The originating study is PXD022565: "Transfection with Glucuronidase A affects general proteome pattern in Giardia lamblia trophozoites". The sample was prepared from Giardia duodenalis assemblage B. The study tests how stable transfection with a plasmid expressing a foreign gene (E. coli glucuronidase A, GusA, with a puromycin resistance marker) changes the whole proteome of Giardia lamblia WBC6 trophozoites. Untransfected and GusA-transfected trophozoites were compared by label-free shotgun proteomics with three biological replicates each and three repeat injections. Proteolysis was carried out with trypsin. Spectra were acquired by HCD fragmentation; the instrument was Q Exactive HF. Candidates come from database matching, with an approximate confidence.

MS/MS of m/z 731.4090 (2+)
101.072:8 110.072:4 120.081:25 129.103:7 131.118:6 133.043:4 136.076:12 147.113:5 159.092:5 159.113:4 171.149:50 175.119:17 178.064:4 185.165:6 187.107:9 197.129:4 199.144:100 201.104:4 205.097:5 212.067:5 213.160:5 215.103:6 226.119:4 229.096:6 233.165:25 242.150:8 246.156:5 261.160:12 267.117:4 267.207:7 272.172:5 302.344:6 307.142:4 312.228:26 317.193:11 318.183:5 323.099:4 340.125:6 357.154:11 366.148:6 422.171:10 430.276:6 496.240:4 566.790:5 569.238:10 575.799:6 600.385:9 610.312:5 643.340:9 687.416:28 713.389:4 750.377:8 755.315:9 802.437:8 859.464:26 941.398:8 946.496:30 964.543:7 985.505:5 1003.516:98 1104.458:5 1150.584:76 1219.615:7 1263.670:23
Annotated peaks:
y1: 175.119
y2: 246.156
y3: 317.193
y4: 430.276
y6: 600.385
y7: 687.416
y8: 802.437
y9: 859.464
y10: 946.496
y11: 1003.516
y12: 1150.584
y12(2+): 575.799
y13: 1263.670
b2: 199.144
b3: 312.228
y11-H2O: 985.505
y12-H2O(2+): 566.790
a2: 171.149
int. VI-CO: 185.165
int. FG: 205.097
int. VI: 213.160
int. IF-CO: 233.165
int. IF: 261.160
int. IFG: 318.183
immonium F: 120.081
Leading candidate: VVIFGSGDSGLLAAR
Assignment confidence: 99%
Molecular formula: C65H108N18O20; Calculated monoisotopic mass: 1460.7987 Da; Error: +3.2 ppm; Share of listed intensity explained: 71%; Cleavages seen: 12 of 14; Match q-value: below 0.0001; Neutral mass: 1460.803 Da; Residues whose order the peaks leave open: G10-L11